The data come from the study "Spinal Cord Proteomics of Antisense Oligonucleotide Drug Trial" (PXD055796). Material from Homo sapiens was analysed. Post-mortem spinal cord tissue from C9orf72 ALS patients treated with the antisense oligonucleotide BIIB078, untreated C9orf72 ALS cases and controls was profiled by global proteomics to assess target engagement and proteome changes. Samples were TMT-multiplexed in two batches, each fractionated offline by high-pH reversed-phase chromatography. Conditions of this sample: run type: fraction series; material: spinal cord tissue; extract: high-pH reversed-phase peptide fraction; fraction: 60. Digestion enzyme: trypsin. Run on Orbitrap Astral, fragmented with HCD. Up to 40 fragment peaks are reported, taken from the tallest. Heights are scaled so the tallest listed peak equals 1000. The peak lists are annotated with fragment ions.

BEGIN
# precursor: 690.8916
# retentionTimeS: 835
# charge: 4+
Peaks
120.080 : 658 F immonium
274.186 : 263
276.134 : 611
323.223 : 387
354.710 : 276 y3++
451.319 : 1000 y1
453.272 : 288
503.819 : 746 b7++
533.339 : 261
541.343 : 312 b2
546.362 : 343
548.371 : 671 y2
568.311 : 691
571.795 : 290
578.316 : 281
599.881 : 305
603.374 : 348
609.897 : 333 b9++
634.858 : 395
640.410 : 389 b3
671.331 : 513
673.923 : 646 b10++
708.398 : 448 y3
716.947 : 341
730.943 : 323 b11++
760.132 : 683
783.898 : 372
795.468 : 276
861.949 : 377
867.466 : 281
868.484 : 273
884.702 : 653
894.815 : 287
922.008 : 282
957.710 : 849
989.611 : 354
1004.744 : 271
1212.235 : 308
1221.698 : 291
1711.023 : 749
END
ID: (tmtpro)-VHVPVLGLVQNMSVFQC(cam)PK(tmtpro) 99%
Modifications: a TMTpro tag on the N-terminus, carbamidomethylation on C17 and a TMTpro tag on K19
Molecular formula: C113[13C]14H208N28[15N]4O31S2
Precursor error: -3.7 ppm
Intensity explained: 33%
Bonds covered: 9 of 18
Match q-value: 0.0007
Source protein: Iron-sulfur cluster transfer protein NUBPL (NUBPL, Q8TB37)
Position in protein: 228-246
Neutral mass: 2759.537 Da